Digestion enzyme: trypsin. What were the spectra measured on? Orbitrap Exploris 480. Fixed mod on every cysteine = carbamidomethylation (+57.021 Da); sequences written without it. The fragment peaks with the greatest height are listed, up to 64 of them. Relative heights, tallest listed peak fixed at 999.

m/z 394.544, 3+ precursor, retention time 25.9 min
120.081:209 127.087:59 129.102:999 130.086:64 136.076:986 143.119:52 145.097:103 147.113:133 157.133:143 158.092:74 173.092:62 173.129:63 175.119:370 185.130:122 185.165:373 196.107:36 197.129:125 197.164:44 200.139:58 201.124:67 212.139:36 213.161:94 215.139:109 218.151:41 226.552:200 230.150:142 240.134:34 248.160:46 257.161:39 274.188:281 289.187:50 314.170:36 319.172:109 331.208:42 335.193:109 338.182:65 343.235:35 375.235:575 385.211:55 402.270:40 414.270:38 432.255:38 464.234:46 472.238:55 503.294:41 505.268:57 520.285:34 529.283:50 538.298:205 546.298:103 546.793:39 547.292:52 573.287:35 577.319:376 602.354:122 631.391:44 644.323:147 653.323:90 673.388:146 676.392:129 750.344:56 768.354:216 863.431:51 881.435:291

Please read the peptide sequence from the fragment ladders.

The precursor, m/z 394.544 with charge state 3+, has neutral mass 1180.610 Da.

For the y series, read from the C-terminus and start from water plus a proton (19.018):
y1 175.119: +156.101 = R
y2 274.188: +99.069 = V
y3 375.235: +101.047 = T
y4 538.298: +163.063 = Y
y5 653.323: +115.025 = D
y6 768.354: +115.031 = a mass that would fit D
y7 881.435: +113.081 = L/I
Gap between the last y ion and the whole peptide (MH+): 300.18 = a gap that this step does not resolve

Series: b; read from: N-terminus; start: a proton (1.007):
b2 173.092: +172.085 = a gap that could be A + T
b4 414.270: +241.178 = a gap that could be K + L/I
b6 644.323: +230.053 = a mass that would fit D + D

b 173.092 plus y 881.435 differs from the neutral mass plus two protons by 128.10 = K

Reading, N- to C-terminus: <172.085>KL<115.031>DYTVR (unresolved stretches are given as masses). Leu and Ile weigh the same, so both are written L.

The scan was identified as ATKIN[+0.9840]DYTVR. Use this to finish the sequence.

AT weighs 172.085, for the gap of 172.085.
N[+0.9840] weighs 115.027, for the gap of 115.031.
The peptide's calculated mass is 1180.609 Da.

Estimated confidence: 0.99
Ions assigned:
136.076	imm(Y)
145.097	a2
158.092	y1-NH3
173.092	b2
173.129	internal-TV-CO
175.119	y1
201.124	internal-TV
212.139	internal-TK-H2O
230.150	internal-TK
257.161	y2-NH3
274.188	y2
343.235	internal-TKI
375.235	y3
414.270	b4
472.238	internal-KIN[+0.9840]D
505.268	y8++
520.285	y4-H2O
538.298	y4
546.793	y9-H2O++
547.292	y9-H2O++ isotope
644.323	b6
653.323	y5
750.344	y6-H2O
768.354	y6
863.431	y7-H2O
881.435	y7